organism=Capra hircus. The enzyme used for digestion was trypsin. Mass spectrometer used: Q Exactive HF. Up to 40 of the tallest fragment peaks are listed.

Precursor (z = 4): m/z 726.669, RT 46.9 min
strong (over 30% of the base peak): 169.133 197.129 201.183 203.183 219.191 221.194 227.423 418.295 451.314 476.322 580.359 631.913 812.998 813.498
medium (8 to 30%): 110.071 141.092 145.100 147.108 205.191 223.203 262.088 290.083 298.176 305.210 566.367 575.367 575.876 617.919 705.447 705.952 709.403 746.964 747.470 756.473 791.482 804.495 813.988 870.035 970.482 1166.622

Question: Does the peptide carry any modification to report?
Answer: Yes, it bears an iTRAQ 8-plex tag on the N-terminus, an iTRAQ 8-plex tag on K3, carbamidomethylation on C14 and an iTRAQ 8-plex tag on K17.

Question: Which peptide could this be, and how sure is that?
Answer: [iTRAQ8plex]-LTK[iTRAQ8plex]PTLFTNIPVTC[Carbamidomethyl]EEK[iTRAQ8plex]
Reliability: 99%
Competing matches: n/a

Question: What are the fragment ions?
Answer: y1 451.31, y2 580.36, y3 709.40, y5 970.48, y7 1166.62, b1 418.30, b3(2+) 476.32, b5(2+) 575.37, b6(2+) 631.91, b7(2+) 705.45, b9(2+) 813.00, b5-H2O(2+) 566.37, b8-H2O(2+) 746.96, b8-NH3(2+) 747.47, b9-NH3(2+) 804.50, int(PV-CO) 169.13, int(PV) 197.13, int(PVT) 298.18, cleaved tag 305.21, b7(2+) 13C 705.95, b9(2+) 13C 813.50

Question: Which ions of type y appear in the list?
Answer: y1, y2, y3, y5 and y7.

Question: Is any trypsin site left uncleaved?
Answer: Count: 0.

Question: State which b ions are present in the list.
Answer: b1, b3, b5, b6, b7 and b9.

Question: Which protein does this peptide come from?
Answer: Trafficking protein particle complex subunit 13 (TRAPPC13, A0A8C2XVN1), residues 19 to 35.